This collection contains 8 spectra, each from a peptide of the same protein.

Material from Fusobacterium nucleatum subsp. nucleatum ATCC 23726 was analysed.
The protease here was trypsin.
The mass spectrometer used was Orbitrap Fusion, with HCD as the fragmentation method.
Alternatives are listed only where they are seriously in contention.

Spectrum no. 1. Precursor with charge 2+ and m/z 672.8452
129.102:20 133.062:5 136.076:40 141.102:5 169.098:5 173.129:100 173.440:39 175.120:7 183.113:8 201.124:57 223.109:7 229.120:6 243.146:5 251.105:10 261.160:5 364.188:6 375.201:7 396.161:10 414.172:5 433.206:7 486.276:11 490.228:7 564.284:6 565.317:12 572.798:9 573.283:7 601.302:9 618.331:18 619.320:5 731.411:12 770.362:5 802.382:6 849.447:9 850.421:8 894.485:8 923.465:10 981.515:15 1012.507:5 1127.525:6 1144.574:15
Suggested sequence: TVYSYIKDNKN (0.99)
Fragment assignments:
133.062  y1
136.076  immonium Y
173.129  a2
183.113  b2-H2O
201.124  b2
223.109  internal YS-CO
243.146  y2-H2O
251.105  internal YS
261.160  y2
364.188  b3
375.201  y3
396.161  internal YSY-H2O
414.172  internal YSY
433.206  b4-H2O
490.228  y4
564.284  y9-NH3^2
572.798  y9^2
601.302  y5-NH3
618.331  y5
731.411  y6
894.485  y7
981.515  y8
1127.525  y9-NH3
1144.574  y9

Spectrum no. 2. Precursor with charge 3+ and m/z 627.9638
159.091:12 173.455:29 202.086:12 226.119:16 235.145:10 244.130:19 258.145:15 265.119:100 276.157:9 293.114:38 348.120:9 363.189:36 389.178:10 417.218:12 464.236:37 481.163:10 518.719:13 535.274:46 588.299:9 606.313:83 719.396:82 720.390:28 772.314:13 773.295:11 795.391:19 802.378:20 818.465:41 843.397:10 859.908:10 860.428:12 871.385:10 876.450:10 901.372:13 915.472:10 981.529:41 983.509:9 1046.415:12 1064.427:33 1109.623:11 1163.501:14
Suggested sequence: YEDSYDKYVLAATSEK (0.99)
Fragment assignments:
244.130  internal DK
258.145  y2-H2O
265.119  a2
276.157  y2
293.114  b2
363.189  y3
464.236  y4
535.274  y5
588.299  y6-H2O
606.313  y6
719.396  y7
795.391  y14^2
818.465  y8
859.908  y15^2
981.529  y9
1046.415  b8-H2O
1064.427  b8
1109.623  y10
1163.501  b9

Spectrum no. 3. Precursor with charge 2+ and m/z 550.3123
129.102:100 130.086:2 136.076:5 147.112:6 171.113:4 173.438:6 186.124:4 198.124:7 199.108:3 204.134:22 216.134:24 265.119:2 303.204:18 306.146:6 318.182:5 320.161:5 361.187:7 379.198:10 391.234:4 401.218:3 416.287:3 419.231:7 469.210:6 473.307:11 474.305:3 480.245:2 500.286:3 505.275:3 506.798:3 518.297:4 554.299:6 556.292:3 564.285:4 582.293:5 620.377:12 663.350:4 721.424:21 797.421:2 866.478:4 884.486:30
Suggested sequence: SKYTFGLVGK (0.99)
Fragment assignments:
129.102  y1-H2O
130.086  y1-NH3
136.076  immonium Y
147.112  y1
171.113  internal GL
186.124  y2-H2O
198.124  b2-H2O
199.108  b2-NH3
204.134  y2
216.134  b2
265.119  internal YT
303.204  y3
306.146  internal TFG
318.182  internal FGL
361.187  b3-H2O
379.198  b3
416.287  y4
419.231  internal TFGL
469.210  internal YTFG
473.307  y5
480.245  b4
506.798  y9^2
620.377  y6
721.424  y7
797.421  b7
866.478  y8-H2O
884.486  y8

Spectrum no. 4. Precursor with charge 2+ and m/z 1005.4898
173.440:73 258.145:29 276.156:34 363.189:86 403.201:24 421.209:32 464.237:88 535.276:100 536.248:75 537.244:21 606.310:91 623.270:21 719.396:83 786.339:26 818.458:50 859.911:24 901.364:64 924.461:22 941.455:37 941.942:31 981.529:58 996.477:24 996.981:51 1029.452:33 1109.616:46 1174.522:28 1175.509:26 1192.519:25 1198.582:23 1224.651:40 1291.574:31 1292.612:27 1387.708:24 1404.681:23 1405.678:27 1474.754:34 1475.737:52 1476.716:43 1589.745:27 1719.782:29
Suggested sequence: KYEDSYDKYVLAATSEK (0.99)
Fragment assignments:
258.145  y2-H2O
276.156  y2
363.189  y3
403.201  b3-H2O
421.209  b3
464.237  y4
535.276  y5
606.310  y6
623.270  b5
719.396  y7
786.339  b6
818.458  y8
859.911  y15^2
901.364  b7
941.455  y16^2
981.529  y9
996.477  precursor-H2O^2
996.981  precursor-NH3^2
1029.452  b8
1109.616  y10
1174.522  b9-H2O
1175.509  b9-NH3
1192.519  b9
1224.651  y11
1291.574  b10
1387.708  y12
1404.681  b11
1405.678  b11 13C
1474.754  y13

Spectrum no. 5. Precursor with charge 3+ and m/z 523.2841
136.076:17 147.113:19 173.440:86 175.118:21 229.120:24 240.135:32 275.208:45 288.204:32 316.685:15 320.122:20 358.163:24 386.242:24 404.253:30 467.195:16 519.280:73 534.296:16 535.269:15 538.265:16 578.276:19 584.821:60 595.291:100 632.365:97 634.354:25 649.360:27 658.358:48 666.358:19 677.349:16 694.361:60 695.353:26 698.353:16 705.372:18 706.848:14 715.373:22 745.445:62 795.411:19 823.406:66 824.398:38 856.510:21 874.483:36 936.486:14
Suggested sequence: KFGFDVEILDEKK (0.99)
Fragment assignments:
147.113  y1
229.120  internal VE
275.208  y2
316.685  y5^2
358.163  internal LDE
386.242  y3-H2O
404.253  y3
467.195  internal FGFD
519.280  y4
595.291  b5
632.365  y5
694.361  b6
745.445  y6
795.411  a7
823.406  b7
874.483  y7
936.486  b8

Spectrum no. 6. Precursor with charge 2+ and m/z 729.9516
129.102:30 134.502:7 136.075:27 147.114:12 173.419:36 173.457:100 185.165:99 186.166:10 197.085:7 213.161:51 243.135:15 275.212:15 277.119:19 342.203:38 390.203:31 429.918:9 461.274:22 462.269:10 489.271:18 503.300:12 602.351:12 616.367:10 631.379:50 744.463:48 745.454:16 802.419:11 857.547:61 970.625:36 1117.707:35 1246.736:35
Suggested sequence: VIEFIIIGLGEKK (0.99)
Fragment assignments:
129.102  y1-H2O
147.114  y1
185.165  a2
186.166  a2 13C
213.161  b2
243.135  internal IE
275.212  y2
277.119  internal EF
342.203  b3
390.203  internal IEF
461.274  y4
489.271  b4
602.351  b5
631.379  y6
744.463  y7
857.547  y8
970.625  y9
1117.707  y10
1246.736  y11

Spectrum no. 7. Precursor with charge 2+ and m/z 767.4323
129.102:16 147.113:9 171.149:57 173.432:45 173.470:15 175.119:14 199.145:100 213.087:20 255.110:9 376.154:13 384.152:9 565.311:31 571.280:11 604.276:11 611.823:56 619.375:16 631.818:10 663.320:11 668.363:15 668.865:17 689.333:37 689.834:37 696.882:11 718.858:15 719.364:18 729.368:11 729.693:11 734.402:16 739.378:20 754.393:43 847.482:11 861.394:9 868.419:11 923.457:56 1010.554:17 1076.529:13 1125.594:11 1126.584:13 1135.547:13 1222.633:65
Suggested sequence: VVLPDYLDKESKK (0.99)
Fragment assignments:
129.102  y1-H2O
147.113  y1
171.149  a2
199.145  b2
213.087  internal PD
376.154  internal PDY
611.823  y10^2
619.375  y5
668.363  y11^2
668.865  y11^2 13C
734.402  y6
847.482  y7
1010.554  y8
1125.594  y9
1222.633  y10

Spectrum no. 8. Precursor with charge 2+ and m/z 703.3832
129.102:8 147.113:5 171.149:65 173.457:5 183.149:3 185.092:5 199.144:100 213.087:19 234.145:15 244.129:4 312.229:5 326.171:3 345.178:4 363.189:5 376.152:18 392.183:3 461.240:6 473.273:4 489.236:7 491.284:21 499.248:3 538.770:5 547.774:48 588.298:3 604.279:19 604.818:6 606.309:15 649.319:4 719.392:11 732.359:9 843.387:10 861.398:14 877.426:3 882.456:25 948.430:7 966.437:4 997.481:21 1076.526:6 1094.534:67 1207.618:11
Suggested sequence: VVLPDYLDKESK (0.99)
Fragment assignments:
129.102  y1-H2O
147.113  y1
171.149  a2
185.092  internal PD-CO
199.144  b2
213.087  internal PD
234.145  y2
244.129  internal DK
312.229  b3
326.171  internal LPD
345.178  y3-H2O
363.189  y3
376.152  internal PDY
392.183  internal DYL
473.273  y4-H2O
489.236  internal LPDY
491.284  y4
499.248  y8^2
538.770  y9-H2O^2
547.774  y9^2
588.298  y5-H2O
606.309  y5
719.392  y6
732.359  internal PDYLDK
882.456  y7
997.481  y8
1076.526  y9-H2O
1094.534  y9
1207.618  y10

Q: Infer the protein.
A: Probable cytosol aminopeptidase (pepA, Q8RHT8).

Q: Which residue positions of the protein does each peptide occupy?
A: KYEDSYDKYVLAATSEK (8-24), YEDSYDKYVLAATSEK (9-24), VVLPDYLDKESK (25-36), VVLPDYLDKESKK (25-37), VIEFIIIGLGEKK (66-78), KFGFDVEILDEKK (190-202), SKYTFGLVGK (235-244), TVYSYIKDNKN (468-478).

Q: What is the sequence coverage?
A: Of 478 residues, they cover 77 (16%).